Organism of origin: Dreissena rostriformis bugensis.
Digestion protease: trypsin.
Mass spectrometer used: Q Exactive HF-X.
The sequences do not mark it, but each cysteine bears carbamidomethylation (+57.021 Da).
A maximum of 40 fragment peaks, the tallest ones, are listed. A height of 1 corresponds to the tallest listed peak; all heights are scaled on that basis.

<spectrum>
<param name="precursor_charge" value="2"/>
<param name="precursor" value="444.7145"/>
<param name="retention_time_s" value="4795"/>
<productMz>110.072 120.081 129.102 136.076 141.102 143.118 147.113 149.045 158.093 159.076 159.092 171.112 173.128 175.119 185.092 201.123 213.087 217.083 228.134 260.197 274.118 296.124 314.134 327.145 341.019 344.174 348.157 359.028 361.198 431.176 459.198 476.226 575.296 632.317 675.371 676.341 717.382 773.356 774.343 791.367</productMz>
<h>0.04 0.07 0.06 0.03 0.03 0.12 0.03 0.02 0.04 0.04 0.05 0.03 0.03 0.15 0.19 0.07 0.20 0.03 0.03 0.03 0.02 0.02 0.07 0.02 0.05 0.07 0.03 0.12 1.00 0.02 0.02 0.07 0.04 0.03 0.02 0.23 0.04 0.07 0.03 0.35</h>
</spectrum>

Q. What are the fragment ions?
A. 175.12 [y1 +R] | 361.20 [y2 +W] | 476.23 [y3 +D] | 575.30 [y4 +V] | 676.34 [y5 +T] | 791.37 [y6 +D] | 213.09 [b2 +PD] | 314.13 [b3 +T] | 158.09 [y1-NH3] | 344.17 [y2-NH3] | 459.20 [y3-NH3] | 773.36 [y6-H2O] | 774.34 [y6-NH3] | 296.12 [b3-H2O] | 185.09 [a2] | 173.13 [internal TV-CO] | 201.12 [internal TV] | 217.08 [internal DT] | 431.18 [internal DTVD] | 159.09 [immonium W]

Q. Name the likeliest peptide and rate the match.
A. PDTVDWR
Match confidence: near certain, 99%